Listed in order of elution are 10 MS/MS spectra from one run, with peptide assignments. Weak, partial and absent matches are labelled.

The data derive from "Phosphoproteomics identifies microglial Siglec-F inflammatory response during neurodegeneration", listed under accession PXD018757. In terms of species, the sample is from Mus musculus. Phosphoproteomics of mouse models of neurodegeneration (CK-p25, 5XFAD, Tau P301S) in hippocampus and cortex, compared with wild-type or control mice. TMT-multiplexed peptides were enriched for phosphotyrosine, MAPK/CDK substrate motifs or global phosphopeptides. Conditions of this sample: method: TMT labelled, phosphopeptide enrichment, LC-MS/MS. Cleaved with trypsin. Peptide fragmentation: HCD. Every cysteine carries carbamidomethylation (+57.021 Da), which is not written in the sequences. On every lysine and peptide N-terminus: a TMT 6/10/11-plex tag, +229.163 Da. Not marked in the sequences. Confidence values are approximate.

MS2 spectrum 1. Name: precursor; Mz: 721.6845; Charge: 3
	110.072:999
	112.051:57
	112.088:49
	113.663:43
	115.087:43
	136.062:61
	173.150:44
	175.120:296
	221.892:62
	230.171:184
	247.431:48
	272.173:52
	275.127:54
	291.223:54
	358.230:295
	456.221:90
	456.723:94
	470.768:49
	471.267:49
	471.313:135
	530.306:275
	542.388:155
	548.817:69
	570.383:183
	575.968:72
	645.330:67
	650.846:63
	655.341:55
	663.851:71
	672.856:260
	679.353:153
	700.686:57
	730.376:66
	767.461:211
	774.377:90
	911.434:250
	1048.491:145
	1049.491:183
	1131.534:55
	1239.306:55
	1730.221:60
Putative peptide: QLVM[Oxidation]NHM[Oxidation]HHEDQQVR
Confidence in the match: 0.99
Lower-ranked matches: -
Precursor error: +0.2 ppm | Share of listed intensity explained: 71% | Bonds covered: 9 of 14 | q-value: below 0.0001
Peak identities: 175.120 -> y1, 530.306 -> y4, 645.330 -> y5, 774.377 -> y6, 911.434 -> y7, 456.221 -> y7^2, 1048.491 -> y8, 358.230 -> b1, 471.313 -> b2, 570.383 -> b3, 1131.534 -> y9-64, 767.461 -> b5-64, 542.388 -> a3, 275.127 -> int(HH), 110.072 -> imm(H), 112.088 -> imm(R-17), 230.171 -> intact tag, 456.723 -> y7^2+i, 1049.491 -> y8+i

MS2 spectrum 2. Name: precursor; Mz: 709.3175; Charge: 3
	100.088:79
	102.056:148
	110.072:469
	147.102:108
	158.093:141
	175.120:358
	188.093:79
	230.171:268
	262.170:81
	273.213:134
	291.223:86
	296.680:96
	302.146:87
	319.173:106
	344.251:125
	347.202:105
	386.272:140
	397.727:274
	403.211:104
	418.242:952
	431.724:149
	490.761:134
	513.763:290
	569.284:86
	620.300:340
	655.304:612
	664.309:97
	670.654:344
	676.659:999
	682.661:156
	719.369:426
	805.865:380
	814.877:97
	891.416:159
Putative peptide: RHS[Phospho]TEGEEGDVSDVGSR
Confidence in the match: 0.90
Lower-ranked matches: RHST[Phospho]EGEEGDVSDVGSR (prob. 0.10)
Positional isomers that this scan does not fully resolve.
Precursor error: +1.4 ppm | Share of listed intensity explained: 73% | Bonds covered: 8 of 16 | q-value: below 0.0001
Peak identities, assuming the first: 175.120 -> y1, 319.173 -> y3, 418.242 -> y4, 620.300 -> y6, 719.369 -> y7, 891.416 -> y9, 386.272 -> b1, 262.170 -> b2^2, 158.093 -> y1-17, 302.146 -> y3-17, 296.680 -> b3-98^2, 347.202 -> b4-98^2, 569.284 -> b8-98^2, 655.304 -> b10-98^2, 805.865 -> b13-98^2, 676.659 -> precursor-98^3, 102.056 -> imm(E), 110.072 -> imm(H), 230.171 -> intact tag

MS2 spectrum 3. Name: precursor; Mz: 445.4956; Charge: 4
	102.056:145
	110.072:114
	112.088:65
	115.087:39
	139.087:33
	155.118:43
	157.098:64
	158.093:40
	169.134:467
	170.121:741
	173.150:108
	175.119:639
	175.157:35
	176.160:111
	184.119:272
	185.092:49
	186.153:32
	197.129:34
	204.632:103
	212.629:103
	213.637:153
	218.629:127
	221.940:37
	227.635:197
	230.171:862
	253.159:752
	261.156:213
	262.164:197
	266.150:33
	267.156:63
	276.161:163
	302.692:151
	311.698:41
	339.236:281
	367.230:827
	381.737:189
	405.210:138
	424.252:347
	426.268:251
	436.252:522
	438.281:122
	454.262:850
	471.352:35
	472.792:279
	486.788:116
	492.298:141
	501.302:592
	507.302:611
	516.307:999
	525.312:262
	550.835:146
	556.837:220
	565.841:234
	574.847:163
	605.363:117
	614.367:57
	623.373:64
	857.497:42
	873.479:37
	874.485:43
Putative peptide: HSPVSS[Phospho]LKTER
Confidence in the match: 0.80
Lower-ranked matches: HSPVS[Phospho]SLKTER (prob. 0.15)
Positional isomers that this scan does not fully resolve.
Peak identities, assuming the first: 175.119 -> y1, 405.210 -> y3, 381.737 -> y4^2, 438.281 -> y5^2, 367.230 -> b1, 184.119 -> b1^2, 454.262 -> b2, 227.635 -> b2^2, 276.161 -> b3^2, 158.093 -> y1-17, 472.792 -> y6-98^2, 516.307 -> y7-98^2, 565.841 -> y8-98^2, 614.367 -> y9-98^2, 436.252 -> b2-18, 218.629 -> b2-18^2, 267.156 -> b3-18^2, 339.236 -> a1, 426.268 -> a2, 157.098 -> int(SP-28), 169.134 -> int(PV-28), 185.092 -> int(SP), 197.129 -> int(PV), 471.352 -> int(LK), 102.056 -> imm(E), 110.072 -> imm(H), 112.088 -> imm(R-17), 230.171 -> intact tag

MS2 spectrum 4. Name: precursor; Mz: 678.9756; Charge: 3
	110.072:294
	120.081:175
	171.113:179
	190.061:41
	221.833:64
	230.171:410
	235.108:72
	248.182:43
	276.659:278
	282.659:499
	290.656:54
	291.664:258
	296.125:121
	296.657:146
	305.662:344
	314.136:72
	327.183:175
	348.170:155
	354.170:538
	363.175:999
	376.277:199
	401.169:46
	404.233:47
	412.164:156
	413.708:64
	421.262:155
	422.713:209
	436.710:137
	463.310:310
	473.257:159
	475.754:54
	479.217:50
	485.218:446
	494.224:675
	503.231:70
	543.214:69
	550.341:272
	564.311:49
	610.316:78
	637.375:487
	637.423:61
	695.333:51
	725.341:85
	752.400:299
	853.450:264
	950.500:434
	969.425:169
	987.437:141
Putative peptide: SSS[Phospho]HDFDPTDSSSK
Confidence in the match: 0.75
Lower-ranked matches: S[Phospho]SSHDFDPTDSSSK (prob. 0.15); SS[Phospho]SHDFDPTDSSSK (prob. 0.05)
Positional isomers that this scan does not fully resolve.
Peak identities, assuming the first: 376.277 -> y1, 463.310 -> y2, 550.341 -> y3, 637.375 -> y4, 752.400 -> y5, 853.450 -> y6, 950.500 -> y7, 475.754 -> y7^2, 404.233 -> b2, 412.164 -> b5^2, 543.214 -> b7^2, 473.257 -> b3-98, 610.316 -> b4-98, 305.662 -> b4-98^2, 725.341 -> b5-98, 363.175 -> b5-98^2, 436.710 -> b6-98^2, 987.437 -> b7-98, 494.224 -> b7-98^2, 296.125 -> int(DPT-18), 314.136 -> int(DPT), 401.169 -> int(PTDS), 110.072 -> imm(H), 120.081 -> imm(F), 230.171 -> intact tag

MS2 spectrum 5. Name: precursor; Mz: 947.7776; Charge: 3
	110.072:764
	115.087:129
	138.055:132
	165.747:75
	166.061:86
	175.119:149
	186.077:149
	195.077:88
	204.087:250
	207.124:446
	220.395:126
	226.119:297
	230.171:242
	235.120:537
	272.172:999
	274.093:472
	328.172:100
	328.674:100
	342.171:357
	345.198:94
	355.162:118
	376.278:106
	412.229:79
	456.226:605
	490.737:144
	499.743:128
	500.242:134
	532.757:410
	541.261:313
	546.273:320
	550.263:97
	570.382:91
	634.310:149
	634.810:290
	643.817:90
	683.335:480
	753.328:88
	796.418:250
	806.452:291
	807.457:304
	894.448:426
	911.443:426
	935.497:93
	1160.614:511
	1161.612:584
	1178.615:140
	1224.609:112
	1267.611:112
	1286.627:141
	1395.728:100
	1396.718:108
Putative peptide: DGGSHIDSTVSPHPQEPM[Oxidation]LTAS[Phospho]PR
Confidence in the match: 0.55
Lower-ranked matches: DGGSHIDS[Phospho]TVSPHPQEPM[Oxidation]LTASPR (prob. 0.15); DGGSHIDSTVS[Phospho]PHPQEPM[Oxidation]LTASPR (prob. 0.15); DGGSHIDST[Phospho]VSPHPQEPM[Oxidation]LTASPR (prob. 0.15)
Positional isomers that this scan does not fully resolve.
Peak identities, assuming the first: 175.119 -> y1, 272.172 -> y2, 345.198 -> b1, 546.273 -> b4, 683.335 -> b5, 342.171 -> b5^2, 796.418 -> b6, 911.443 -> b7, 456.226 -> b7^2, 499.743 -> b8^2, 550.263 -> b9^2, 412.229 -> y4-98, 1224.609 -> y11-98, 490.737 -> b8-18^2, 541.261 -> b9-18^2, 1267.611 -> b11-18, 634.310 -> b11-18^2, 207.124 -> int(PH-28), 226.119 -> int(PQ), 235.120 -> int(PH), 355.162 -> int(PQE), 110.072 -> imm(H), 230.171 -> intact tag, 500.242 -> b8^2+i

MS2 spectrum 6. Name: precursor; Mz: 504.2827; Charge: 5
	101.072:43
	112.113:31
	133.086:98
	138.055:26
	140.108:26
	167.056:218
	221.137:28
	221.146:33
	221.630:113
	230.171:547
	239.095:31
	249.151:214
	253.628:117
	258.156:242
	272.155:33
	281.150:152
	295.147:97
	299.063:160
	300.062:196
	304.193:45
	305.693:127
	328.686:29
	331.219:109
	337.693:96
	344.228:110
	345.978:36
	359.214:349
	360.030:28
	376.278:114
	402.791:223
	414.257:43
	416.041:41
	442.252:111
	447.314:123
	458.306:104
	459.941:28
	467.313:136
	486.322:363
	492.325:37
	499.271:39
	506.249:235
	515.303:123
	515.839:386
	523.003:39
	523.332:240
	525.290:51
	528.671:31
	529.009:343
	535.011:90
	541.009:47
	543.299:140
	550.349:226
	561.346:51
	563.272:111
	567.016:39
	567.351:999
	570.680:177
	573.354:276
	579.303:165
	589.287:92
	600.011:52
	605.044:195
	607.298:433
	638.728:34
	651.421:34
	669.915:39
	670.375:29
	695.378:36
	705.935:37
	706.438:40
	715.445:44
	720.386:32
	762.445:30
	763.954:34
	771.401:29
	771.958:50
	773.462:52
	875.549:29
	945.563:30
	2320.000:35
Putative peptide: EM[Oxidation]TLDQKS[Phospho]PEKAK
Confidence in the match: 0.99
Lower-ranked matches: -
Precursor error: +1.5 ppm | Share of listed intensity explained: 38% | Bonds covered: 9 of 12 | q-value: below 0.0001
Peak identities: 376.278 -> y1, 447.314 -> y2, 402.791 -> y3^2, 467.313 -> y4^2, 515.839 -> y5^2, 344.228 -> y5^3, 600.011 -> y9^3, 359.214 -> b1, 506.249 -> b2, 607.298 -> b3, 720.386 -> b4, 458.306 -> y4-18^2, 550.349 -> y6-98^2, 442.252 -> b2-64, 543.299 -> b3-64, 589.287 -> b3-18, 695.378 -> b8-98^2, 331.219 -> a1, 579.303 -> a3, 101.072 -> imm(Q), 230.171 -> intact tag

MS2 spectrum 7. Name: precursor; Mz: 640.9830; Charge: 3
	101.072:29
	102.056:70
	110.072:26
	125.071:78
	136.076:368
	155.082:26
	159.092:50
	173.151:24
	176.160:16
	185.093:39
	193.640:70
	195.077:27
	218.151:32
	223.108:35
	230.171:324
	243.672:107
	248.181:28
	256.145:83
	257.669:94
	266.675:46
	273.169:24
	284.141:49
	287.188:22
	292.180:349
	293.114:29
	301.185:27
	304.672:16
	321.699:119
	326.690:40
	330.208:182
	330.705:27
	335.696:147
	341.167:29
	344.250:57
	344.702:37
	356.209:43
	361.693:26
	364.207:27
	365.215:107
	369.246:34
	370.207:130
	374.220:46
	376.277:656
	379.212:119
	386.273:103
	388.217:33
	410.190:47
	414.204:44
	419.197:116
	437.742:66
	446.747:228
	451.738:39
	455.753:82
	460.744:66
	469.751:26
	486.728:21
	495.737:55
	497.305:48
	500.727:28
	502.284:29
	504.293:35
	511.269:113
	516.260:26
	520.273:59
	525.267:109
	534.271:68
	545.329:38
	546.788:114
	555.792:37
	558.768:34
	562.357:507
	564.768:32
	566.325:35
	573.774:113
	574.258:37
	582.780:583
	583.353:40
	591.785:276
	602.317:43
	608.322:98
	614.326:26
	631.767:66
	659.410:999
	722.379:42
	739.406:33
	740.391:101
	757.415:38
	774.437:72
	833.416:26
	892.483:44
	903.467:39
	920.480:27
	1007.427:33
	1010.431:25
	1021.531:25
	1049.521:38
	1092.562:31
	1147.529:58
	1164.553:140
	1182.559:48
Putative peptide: RQS[Phospho]SSYEDPWK
Confidence in the match: 0.95
Lower-ranked matches: -
Precursor error: +4.5 ppm | Share of listed intensity explained: 64% | Bonds covered: 7 of 10
Peak identities: 376.277 -> y1, 562.357 -> y2, 659.410 -> y3, 330.208 -> y3^2, 774.437 -> y4, 386.273 -> b1, 193.640 -> b1^2, 257.669 -> b2^2, 341.167 -> b3^2, 574.258 -> b7^2, 631.767 -> b8^2, 545.329 -> y2-17, 273.169 -> y2-17^2, 321.699 -> y3-17^2, 497.305 -> b2-17, 583.353 -> b3-98, 292.180 -> b3-98^2, 335.696 -> b4-98^2, 757.415 -> b5-98, 379.212 -> b5-98^2, 419.197 -> b5-18^2, 920.480 -> b6-98, 460.744 -> b6-98^2, 500.727 -> b6-18^2, 1049.521 -> b7-98, 525.267 -> b7-98^2, 1164.553 -> b8-98, 582.780 -> b8-98^2, 608.322 -> precursor-98^3, 256.145 -> int(PW-28), 284.141 -> int(PW), 293.114 -> int(YE), 101.072 -> imm(Q), 102.056 -> imm(E), 136.076 -> imm(Y), 159.092 -> imm(W), 230.171 -> intact tag

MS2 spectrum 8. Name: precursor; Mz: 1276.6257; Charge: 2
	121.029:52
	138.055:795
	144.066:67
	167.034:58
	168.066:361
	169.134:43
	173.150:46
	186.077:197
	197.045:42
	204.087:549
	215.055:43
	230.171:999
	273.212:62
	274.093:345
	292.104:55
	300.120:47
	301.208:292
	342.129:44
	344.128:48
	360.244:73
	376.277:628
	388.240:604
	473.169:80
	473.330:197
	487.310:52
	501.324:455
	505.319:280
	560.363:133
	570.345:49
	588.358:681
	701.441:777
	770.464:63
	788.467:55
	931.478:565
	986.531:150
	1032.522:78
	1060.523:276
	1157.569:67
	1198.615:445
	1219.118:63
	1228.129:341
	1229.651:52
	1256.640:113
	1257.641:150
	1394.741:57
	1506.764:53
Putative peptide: ASLSPMDEPVPDSES[Phospho]PVEK
Confidence in the match: 0.75
Lower-ranked matches: ASLSPMDEPVPDS[Phospho]ESPVEK (prob. 0.20)
Positional isomers that this scan does not fully resolve.
Peak identities, assuming the first: 376.277 -> y1, 505.319 -> y2, 701.441 -> y4, 301.208 -> b1, 388.240 -> b2, 501.324 -> b3, 588.358 -> b4, 931.478 -> b7, 1060.523 -> b8, 1157.569 -> b9, 1256.640 -> b10, 487.310 -> y2-18, 770.464 -> y5-98, 986.531 -> y7-98, 1198.615 -> y9-98, 1394.741 -> y11-98, 570.345 -> b4-18, 273.212 -> a1, 360.244 -> a2, 473.330 -> a3, 560.363 -> a4, 1032.522 -> a8, 300.120 -> int(PDS), 342.129 -> int(DEP), 344.128 -> int(PMD), 473.169 -> int(PMDE), 230.171 -> intact tag, 1257.641 -> b10+i

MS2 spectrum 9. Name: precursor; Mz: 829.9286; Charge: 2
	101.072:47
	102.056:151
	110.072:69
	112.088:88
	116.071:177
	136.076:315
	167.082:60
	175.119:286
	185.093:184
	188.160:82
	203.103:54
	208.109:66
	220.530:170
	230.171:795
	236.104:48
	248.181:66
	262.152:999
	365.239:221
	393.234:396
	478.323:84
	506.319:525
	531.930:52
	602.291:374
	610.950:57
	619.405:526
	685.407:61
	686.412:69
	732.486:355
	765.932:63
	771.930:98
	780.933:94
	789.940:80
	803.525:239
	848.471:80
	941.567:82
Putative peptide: YLLLASS[Phospho]PQDSR
Confidence in the match: 0.90
Lower-ranked matches: YLLLAS[Phospho]SPQDSR (prob. 0.10)
Positional isomers that this scan does not fully resolve.
Precursor error: +8.9 ppm | Share of listed intensity explained: 75% | Bonds covered: 8 of 11
Peak identities, assuming the first: 175.119 -> y1, 262.152 -> y2, 602.291 -> y5, 393.234 -> b1, 506.319 -> b2, 619.405 -> b3, 732.486 -> b4, 803.525 -> b5, 365.239 -> a1, 478.323 -> a2, 780.933 -> precursor-98^2, 101.072 -> imm(Q), 112.088 -> imm(R-17), 136.076 -> imm(Y), 230.171 -> intact tag

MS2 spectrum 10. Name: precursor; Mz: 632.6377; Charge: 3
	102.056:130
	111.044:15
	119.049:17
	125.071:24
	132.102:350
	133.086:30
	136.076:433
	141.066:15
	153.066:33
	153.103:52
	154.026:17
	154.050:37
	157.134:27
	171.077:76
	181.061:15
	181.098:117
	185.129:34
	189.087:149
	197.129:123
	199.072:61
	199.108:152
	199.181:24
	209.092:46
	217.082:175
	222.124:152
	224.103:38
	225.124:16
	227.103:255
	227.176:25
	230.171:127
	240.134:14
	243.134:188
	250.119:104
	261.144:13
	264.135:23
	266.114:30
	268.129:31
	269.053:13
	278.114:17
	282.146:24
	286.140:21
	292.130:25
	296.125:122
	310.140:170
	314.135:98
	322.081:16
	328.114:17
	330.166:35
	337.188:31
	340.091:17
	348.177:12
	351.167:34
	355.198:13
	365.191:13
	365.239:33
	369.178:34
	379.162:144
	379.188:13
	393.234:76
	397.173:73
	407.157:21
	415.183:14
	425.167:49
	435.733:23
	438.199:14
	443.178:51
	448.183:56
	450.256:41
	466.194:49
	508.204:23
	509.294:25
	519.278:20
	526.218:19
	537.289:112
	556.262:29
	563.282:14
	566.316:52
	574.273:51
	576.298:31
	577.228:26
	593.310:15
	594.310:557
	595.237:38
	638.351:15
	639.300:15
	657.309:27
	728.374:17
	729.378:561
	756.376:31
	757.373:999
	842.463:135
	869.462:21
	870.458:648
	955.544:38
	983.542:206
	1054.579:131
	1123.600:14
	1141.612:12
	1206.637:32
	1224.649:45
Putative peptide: YGSGYLLAST[Phospho]PESEL
Confidence in the match: 0.95
Lower-ranked matches: -
Precursor error: +5.7 ppm | Share of listed intensity explained: 75% | Bonds covered: 13 of 14 | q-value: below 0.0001
Peak identities: 132.102 -> y1, 261.144 -> y2, 348.177 -> y3, 574.273 -> y5, 393.234 -> b1, 450.256 -> b2, 537.289 -> b3, 594.310 -> b4, 757.373 -> b5, 870.458 -> b6, 983.542 -> b7, 1054.579 -> b8, 1141.612 -> b9, 243.134 -> y2-18, 330.166 -> y3-18, 556.262 -> y5-18, 657.309 -> y6-98, 519.278 -> b3-18, 576.298 -> b4-18, 1123.600 -> b9-18, 1224.649 -> b10-98, 365.239 -> a1, 509.294 -> a3, 566.316 -> a4, 729.378 -> a5, 842.463 -> a6, 955.544 -> a7, 157.134 -> int(LA-28), 185.129 -> int(LA), 189.087 -> int(ES-28), 199.072 -> int(ES-18), 199.108 -> int(PE-28), 199.181 -> int(LL-28), 209.092 -> int(PE-18), 217.082 -> int(ES), 227.103 -> int(PE), 227.176 -> int(LL), 269.053 -> int(ST[Phospho]), 296.125 -> int(PES-18), 314.135 -> int(PES), 322.081 -> int(AST[Phospho]-18), 340.091 -> int(AST[Phospho]), 443.178 -> int(PESE), 102.056 -> imm(E), 136.076 -> imm(Y), 230.171 -> intact tag